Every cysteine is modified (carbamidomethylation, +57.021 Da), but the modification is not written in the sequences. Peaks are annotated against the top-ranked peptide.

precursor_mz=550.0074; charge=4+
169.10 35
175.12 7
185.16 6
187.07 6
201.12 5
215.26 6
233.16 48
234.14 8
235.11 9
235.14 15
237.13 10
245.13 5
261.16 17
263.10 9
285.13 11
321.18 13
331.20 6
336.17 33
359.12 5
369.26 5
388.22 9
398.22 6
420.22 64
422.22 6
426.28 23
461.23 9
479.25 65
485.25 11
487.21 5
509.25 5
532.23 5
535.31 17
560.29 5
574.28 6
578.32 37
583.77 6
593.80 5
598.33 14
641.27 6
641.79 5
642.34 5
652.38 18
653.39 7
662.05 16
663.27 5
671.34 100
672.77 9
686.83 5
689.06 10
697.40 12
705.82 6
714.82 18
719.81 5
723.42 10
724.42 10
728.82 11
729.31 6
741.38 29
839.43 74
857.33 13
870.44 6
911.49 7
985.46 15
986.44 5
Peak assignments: y2 234.14 | a2 235.11 | b2 263.10 | y3 321.18 | int. N[+0.9840]GEG 359.12 | y4 422.22 | y5-H2O 461.23 | y5 479.25 | y6 578.32 | b13-H2O++ 663.27 | b14-H2O++ 719.81 | b14++ 728.82 | y7 741.38 | b8 857.33 | y9 911.49
What it could be: {"FDEGDHGVKN[+0.9840]GEGIYVGTSSK": "fair"}
Neutral mass: 2196.000 Da

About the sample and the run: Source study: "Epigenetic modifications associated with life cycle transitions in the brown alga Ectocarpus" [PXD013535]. Sample: Ectocarpus siliculosus. Sample conditions: strain: Ec32; material: histones from isolated nuclei; extract: acid-extracted histones, SDS-PAGE gel band, protease digest. Proteins were digested with trypsin. Data were collected with HCD fragmentation on Q Exactive HF-X.